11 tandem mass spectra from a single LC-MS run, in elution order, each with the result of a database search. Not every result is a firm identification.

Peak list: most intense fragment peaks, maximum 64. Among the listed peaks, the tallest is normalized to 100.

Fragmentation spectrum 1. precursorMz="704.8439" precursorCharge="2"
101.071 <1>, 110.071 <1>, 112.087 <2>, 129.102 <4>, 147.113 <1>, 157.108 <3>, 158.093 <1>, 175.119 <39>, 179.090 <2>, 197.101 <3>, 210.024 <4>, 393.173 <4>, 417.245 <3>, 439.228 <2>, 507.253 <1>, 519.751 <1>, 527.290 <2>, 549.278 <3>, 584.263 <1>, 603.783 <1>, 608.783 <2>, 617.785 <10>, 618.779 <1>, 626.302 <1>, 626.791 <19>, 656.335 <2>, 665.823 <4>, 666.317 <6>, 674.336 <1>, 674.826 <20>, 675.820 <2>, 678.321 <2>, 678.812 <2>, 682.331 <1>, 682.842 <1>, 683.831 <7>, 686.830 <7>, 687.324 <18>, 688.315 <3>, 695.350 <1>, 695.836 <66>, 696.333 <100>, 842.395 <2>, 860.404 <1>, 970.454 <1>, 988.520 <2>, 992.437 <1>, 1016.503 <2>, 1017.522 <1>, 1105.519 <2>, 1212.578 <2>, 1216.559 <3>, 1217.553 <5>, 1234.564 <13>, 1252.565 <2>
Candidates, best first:
1) QLERENAELER with a sodium ion in place of a proton (+21.982 Da) (unlocalised) (0.90)
Peak labels: precursor-17^2 at 696.33 | precursor-18^2 at 695.84 | y1 at 175.12 | b10 at 1234.56 | b10^2 at 617.79 | b10-17 at 1217.55 | b3 at 393.17 | b4 at 549.28 | y1-18 at 157.11 | y3 at 417.25 | b10-18 at 1216.56 | b5 at 678.32 | y7-18 at 842.40 | b9 at 1105.52 | y8 at 1016.50 | b10-18^2 at 608.78 | immonium R-17 at 112.09 | a1 at 101.07 | y1-17 at 158.09 | y7 at 860.40 | b8 at 992.44 | y9^2 at 584.26

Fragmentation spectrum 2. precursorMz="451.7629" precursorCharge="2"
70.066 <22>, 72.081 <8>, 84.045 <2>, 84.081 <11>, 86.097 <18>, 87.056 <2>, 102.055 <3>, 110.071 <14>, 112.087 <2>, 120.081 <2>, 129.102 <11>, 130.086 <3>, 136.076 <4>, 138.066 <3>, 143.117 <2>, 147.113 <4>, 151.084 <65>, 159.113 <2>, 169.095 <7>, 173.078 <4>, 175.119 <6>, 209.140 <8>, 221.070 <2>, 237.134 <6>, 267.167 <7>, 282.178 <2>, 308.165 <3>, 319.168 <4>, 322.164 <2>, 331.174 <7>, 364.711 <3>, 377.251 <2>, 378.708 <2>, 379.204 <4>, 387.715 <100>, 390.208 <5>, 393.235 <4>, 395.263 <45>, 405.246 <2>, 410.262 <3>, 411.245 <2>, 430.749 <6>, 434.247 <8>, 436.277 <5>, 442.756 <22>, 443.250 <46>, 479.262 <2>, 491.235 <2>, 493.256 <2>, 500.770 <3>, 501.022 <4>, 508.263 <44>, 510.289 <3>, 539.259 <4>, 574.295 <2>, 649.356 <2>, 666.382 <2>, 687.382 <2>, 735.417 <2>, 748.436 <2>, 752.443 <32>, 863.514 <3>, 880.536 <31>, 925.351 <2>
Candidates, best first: unidentified

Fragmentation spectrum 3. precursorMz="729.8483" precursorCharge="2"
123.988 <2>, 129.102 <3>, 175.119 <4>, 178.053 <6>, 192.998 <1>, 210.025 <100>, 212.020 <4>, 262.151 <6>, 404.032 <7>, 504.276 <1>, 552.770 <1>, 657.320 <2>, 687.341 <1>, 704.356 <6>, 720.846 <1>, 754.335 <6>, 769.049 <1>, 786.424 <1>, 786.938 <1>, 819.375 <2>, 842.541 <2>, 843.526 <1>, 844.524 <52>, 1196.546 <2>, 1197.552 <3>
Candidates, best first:
1) ERM(+15.99)IC(+57.02)LEFTSR at M+1 (0.70)
Peak labels: y2 at 262.15 | y1 at 175.12 | b9 M+1 at 1197.55 | b9 at 1196.55 | b6 at 819.38 | precursor-17^2 at 720.85

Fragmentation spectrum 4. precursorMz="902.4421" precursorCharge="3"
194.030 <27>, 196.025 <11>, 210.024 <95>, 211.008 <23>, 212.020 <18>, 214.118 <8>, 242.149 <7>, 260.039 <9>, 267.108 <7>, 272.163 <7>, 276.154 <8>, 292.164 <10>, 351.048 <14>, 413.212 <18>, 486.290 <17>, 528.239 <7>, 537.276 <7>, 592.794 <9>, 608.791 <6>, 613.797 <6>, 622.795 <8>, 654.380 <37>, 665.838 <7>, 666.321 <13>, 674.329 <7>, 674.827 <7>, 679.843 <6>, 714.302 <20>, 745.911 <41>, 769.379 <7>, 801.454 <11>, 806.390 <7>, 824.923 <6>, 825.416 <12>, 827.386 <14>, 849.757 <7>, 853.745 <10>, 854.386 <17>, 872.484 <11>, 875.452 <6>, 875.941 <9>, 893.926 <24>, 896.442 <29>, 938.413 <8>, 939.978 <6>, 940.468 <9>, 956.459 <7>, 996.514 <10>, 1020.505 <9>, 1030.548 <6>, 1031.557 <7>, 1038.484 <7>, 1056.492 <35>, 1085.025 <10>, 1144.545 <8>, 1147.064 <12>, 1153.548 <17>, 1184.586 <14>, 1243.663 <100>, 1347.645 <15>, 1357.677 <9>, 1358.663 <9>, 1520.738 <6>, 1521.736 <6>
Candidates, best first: no peptide assigned

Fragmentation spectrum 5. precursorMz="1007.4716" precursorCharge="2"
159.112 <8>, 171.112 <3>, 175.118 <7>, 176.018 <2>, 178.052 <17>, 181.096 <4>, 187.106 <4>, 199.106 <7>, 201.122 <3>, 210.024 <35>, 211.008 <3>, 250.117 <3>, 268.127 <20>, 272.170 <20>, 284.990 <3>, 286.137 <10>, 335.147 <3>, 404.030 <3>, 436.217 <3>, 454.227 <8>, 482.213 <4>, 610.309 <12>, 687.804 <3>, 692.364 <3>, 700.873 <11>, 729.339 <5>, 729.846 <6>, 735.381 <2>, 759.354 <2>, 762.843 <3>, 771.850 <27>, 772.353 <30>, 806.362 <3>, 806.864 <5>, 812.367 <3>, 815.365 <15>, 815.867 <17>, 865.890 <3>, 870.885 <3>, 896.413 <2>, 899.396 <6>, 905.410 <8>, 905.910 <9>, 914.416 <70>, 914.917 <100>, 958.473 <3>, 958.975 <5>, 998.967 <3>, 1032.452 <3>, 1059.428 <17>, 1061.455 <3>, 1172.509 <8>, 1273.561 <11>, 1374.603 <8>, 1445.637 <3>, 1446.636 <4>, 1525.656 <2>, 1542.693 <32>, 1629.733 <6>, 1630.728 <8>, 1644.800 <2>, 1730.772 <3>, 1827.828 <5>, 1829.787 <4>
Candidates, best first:
1) SVPTSPATTIC(+57.02)SSDKFC(+57.02)R (0.99)
Chemical formula: C83H136N24O30S2
Share of listed intensity explained: 77%
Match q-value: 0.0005
Peak labels: y16^2 M+1 at 914.92 | y16^2 at 914.42 | y13 at 1542.69 | y13^2 M+1 at 772.35 | y13^2 at 771.85 | int(PTS-18) at 268.13 | y14^2 M+1 at 815.87 | y8 at 1059.43 | y14^2 at 815.37 | y4 at 610.31 | y10 at 1273.56 | int(PTS) at 286.14 | y16-17^2 at 905.91 | y9 at 1172.51 | a2 at 159.11 | y14 M+1 at 1630.73 | y11 at 1374.60 | b5-18 at 454.23 | y16-18^2 at 905.41 | int(PT) at 199.11 | y1 at 175.12 | y7 at 899.40 | y14 at 1629.73 | y14-18^2 M+1 at 806.86 | y16 at 1827.83 | int(PT-18) at 181.10 | y12 M+1 at 1446.64 | b2 at 187.11 | y3 at 482.21 | y11^2 at 687.80 | y12 at 1445.64 | y6 at 812.37 | int(PT-28) at 171.11 | y15 at 1730.77 | y15^2 at 865.89 | y14-18^2 at 806.36 | y13-18^2 at 762.84 | y2 at 335.15 | y13-17 at 1525.66

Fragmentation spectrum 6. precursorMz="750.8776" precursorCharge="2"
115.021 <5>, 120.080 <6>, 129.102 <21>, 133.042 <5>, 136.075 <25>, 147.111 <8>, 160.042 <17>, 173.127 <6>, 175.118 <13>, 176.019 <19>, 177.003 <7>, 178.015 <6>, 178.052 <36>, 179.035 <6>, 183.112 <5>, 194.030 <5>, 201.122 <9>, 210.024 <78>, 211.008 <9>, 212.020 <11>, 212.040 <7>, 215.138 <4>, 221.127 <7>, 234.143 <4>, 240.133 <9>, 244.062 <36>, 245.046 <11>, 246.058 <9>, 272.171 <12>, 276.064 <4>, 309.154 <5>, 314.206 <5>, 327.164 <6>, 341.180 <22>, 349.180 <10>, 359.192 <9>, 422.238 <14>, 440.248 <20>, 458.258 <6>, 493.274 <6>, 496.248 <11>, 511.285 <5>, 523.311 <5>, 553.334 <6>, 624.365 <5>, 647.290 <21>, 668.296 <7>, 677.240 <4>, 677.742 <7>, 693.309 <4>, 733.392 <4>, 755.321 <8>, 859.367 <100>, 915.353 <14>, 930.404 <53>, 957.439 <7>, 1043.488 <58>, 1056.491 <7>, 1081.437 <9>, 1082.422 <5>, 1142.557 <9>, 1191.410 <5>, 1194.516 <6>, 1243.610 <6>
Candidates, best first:
1) GSITVLAPDSC(+57.02)QPR (0.99)
Chemical formula: C62H105N19O22S
Share of listed intensity explained: 44%
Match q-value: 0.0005
Peak labels: y7 at 859.37 | y9 at 1043.49 | y8 at 930.40 | b4-18 at 341.18 | y5 at 647.29 | b5-18 at 440.25 | y1 at 175.12 | y2 at 272.17 | y10 at 1142.56 | b3-18 at 240.13 | b4 at 359.19 | int(SI) at 201.12 | b5 at 458.26 | b6-18 at 553.33 | int(SI-28) at 173.13 | y11 at 1243.61 | immonium C(cam) at 133.04 | int(ITV) at 314.21 | b7-18 at 624.37 | int(SI-18) at 183.11 | int(IT) at 215.14

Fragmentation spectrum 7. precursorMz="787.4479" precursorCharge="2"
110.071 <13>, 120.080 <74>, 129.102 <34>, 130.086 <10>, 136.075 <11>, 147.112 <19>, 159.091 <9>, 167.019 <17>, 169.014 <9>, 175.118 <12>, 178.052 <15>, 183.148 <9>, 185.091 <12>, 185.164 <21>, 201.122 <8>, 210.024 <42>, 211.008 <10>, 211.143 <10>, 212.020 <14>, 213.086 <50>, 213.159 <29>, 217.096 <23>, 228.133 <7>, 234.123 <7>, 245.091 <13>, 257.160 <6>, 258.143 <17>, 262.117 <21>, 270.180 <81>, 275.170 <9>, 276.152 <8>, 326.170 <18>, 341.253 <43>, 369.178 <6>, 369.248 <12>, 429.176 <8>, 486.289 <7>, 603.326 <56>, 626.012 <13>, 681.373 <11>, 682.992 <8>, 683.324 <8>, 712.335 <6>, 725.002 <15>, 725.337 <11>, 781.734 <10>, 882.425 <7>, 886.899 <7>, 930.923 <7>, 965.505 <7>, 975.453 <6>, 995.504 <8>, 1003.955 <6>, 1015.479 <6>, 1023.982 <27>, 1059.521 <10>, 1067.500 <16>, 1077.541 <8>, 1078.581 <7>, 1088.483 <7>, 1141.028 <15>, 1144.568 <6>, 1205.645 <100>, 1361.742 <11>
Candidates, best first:
1) VLGVPIIVQASQAEK, carrying a sodium ion in place of a proton (+21.982 Da) at an undetermined site (0.90)
Peak labels: y11 at 1205.65 | b3 at 270.18 | y11^2 at 603.33 | a4 at 341.25 | y1-18 at 129.10 | b2 at 213.16 | a2 at 185.16 | y1 at 147.11 | b4 at 369.25 | y13 at 1361.74 | y13^2 at 681.37 | y1-17 at 130.09 | y9 at 995.50 | y8 at 882.43

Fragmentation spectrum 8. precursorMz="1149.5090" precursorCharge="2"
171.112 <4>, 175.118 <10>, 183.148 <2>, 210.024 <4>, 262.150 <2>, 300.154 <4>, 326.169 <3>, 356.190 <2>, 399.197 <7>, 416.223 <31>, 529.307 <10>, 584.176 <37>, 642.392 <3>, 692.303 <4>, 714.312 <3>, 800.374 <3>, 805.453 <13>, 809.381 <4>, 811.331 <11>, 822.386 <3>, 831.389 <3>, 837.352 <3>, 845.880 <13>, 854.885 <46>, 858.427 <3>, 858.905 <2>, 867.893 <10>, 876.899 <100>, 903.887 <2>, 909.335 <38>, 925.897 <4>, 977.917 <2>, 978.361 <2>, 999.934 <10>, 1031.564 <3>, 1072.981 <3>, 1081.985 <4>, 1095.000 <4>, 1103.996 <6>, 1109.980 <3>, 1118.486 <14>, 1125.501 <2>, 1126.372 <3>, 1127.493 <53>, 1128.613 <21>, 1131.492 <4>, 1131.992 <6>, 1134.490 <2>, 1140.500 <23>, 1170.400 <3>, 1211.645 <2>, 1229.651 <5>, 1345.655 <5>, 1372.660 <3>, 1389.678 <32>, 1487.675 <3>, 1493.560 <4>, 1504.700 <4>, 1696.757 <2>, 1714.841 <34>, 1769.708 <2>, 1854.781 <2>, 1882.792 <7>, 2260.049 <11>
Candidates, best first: unknown

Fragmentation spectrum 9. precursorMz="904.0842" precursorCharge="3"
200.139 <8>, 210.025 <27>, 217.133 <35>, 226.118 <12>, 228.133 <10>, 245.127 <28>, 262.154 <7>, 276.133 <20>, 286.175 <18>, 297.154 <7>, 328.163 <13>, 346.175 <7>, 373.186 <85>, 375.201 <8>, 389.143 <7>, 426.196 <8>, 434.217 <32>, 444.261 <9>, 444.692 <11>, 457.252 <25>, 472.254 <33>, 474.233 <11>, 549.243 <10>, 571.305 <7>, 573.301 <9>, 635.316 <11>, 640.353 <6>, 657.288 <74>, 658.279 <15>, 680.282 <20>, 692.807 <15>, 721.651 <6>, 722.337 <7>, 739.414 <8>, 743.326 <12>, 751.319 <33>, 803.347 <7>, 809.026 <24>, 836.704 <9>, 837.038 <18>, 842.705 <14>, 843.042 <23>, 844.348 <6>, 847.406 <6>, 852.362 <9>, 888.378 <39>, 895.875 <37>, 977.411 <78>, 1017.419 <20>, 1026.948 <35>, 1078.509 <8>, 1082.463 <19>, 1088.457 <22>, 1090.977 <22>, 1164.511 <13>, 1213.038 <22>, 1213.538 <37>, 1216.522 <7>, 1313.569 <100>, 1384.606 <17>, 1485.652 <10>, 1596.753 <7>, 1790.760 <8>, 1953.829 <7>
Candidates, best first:
1) IATPFQVYSW(+31.99)TAPQAEHAMDC(+57.02)VR (0.90)
Chemical formula: C119H176N32O37S2
Share of listed intensity explained: 85%
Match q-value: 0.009
Peak labels: y11 at 1313.57 | int(PFQ) at 373.19 | y16^2 at 977.41 | y11^2 at 657.29 | y7 at 888.38 | y20^2 M+1 at 1213.54 | y15^2 at 895.88 | y17^2 at 1026.95 | int(PF-28) at 217.13 | y6 at 751.32 | int(PFQV) at 472.25 | y3 at 434.22 | int(PF) at 245.13 | y20^3 at 809.03 | y21^3 M+1 at 843.04 | y20^2 at 1213.04 | y9 at 1088.46 | y18^2 at 1090.98 | y5 at 680.28 | y8 at 1017.42 | int(FQ) at 276.13 | y18-17^2 at 1082.46 | b3 at 286.18 | y12 at 1384.61 | y12^2 at 692.81 | y21^3 at 842.71 | y19^2 at 1164.51 | int(TPF-18) at 328.16 | int(PQ) at 226.12 | y13^2 at 743.33 | int(PFQVY) at 635.32 | int(TPFQ) at 474.23 | y7^2 at 444.69 | y4 at 549.24 | int(QV) at 228.13 | y13 at 1485.65 | y14^2 at 852.36 | y15 at 1790.76 | int(QV-28) at 200.14 | b7-18 at 739.41 | int(FQV) at 375.20 | int(PQAE) at 426.20 | int(TPF) at 346.18 | int(APQ) at 297.15 | y10 at 1216.52 | y16 at 1953.83

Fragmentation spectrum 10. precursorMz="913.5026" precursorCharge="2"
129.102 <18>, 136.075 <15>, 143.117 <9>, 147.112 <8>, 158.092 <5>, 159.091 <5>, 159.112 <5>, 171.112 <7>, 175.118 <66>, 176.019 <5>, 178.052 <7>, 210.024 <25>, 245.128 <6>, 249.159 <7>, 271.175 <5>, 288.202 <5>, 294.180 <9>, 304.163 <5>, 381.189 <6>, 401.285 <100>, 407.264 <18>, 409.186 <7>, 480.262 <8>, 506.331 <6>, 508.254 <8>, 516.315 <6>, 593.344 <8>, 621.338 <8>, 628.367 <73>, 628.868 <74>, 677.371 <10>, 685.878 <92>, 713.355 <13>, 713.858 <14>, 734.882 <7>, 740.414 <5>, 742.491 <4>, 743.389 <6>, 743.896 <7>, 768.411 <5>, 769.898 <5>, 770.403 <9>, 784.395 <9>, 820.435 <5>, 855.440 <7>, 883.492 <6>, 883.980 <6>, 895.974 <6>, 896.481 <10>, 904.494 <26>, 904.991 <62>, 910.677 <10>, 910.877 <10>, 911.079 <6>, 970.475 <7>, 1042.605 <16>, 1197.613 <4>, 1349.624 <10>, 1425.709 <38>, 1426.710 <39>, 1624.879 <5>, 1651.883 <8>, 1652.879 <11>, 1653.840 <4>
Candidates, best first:
1) GIIGN(+0.98)DGRHYILDLLR (0.99)
Chemical formula: C81H132N24O24
Share of listed intensity explained: 74%
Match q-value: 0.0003
Peak labels: y3 at 401.29 | y11^2 at 685.88 | y10^2 M+1 at 628.87 | y10^2 at 628.37 | y1 at 175.12 | precursor-17^2 at 904.99 | b13 M+1 at 1426.71 | b13 at 1425.71 | precursor-18^2 at 904.49 | y8 at 1042.61 | immonium Y at 136.08 | b13^2 M+1 at 713.86 | b13^2 at 713.36 | b15 M+1 at 1652.88 | y11-17^2 at 677.37 | b14^2 M+1 at 770.40 | b8 at 784.40 | a2 at 143.12 | b15 at 1651.88 | b2 at 171.11 | y12^2 M+1 at 743.90 | y12-17^2 at 734.88 | y4 at 516.32 | y12^2 at 743.39 | y2 at 288.20 | y2-17 at 271.18 | y1-17 at 158.09 | b14^2 at 769.90 | b11 at 1197.61 | y6 at 742.49

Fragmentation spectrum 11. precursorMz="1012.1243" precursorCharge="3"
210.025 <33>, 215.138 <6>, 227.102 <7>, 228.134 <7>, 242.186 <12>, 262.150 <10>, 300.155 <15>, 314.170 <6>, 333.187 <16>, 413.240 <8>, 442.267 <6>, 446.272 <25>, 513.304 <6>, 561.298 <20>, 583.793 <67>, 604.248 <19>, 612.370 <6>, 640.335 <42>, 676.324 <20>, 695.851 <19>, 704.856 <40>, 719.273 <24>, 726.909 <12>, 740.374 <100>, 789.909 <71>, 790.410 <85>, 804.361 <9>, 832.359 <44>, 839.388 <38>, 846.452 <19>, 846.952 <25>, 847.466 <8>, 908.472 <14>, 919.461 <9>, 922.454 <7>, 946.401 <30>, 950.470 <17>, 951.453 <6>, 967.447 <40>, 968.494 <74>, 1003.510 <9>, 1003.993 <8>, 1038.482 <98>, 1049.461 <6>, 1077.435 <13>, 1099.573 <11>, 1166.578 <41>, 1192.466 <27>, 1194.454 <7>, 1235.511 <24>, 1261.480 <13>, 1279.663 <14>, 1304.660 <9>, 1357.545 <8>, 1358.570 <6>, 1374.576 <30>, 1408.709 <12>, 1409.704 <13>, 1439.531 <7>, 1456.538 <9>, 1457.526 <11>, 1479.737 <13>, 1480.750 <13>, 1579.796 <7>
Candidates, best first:
1) MDNSRDLNMDC(+47.98)IVAEIKAQYDDIASR (0.90)
Chemical formula: C122H200N36O48S3
Share of listed intensity explained: 75%
Peak labels: y13^2 at 740.37 | y9 at 1038.48 | y14^2 M+1 at 790.41 | y14^2 at 789.91 | y10^2 at 583.79 | b7 at 832.36 | y11^2 at 640.34 | y10 at 1166.58 | y12^2 at 704.86 | y8 at 967.45 | y7 at 839.39 | b8 at 946.40 | b10 at 1192.47 | y15^2 M+1 at 846.95 | y4 at 446.27 | b6 at 719.27 | y5 at 561.30 | y6 at 676.32 | b5 at 604.25 | y12-18^2 at 695.85 | y15^2 at 846.45 | y3 at 333.19 | int(VAE) at 300.16 | y11 at 1279.66 | y13 M+1 at 1480.75 | b9 at 1077.44 | y13 at 1479.74 | y12 M+1 at 1409.70 | y12 at 1408.71 | int(IK) at 242.19 | y2 at 262.15 | b12 at 1456.54 | a7 at 804.36 | int(IVAE) at 413.24 | b12-17 at 1439.53 | int(LN) at 228.13 | int(AEIK) at 442.27 | int(AEI) at 314.17

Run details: The study covers Homo sapiens and Mus musculus. The peptides result from digestion with trypsin. The instrument in this experiment was Q Exactive.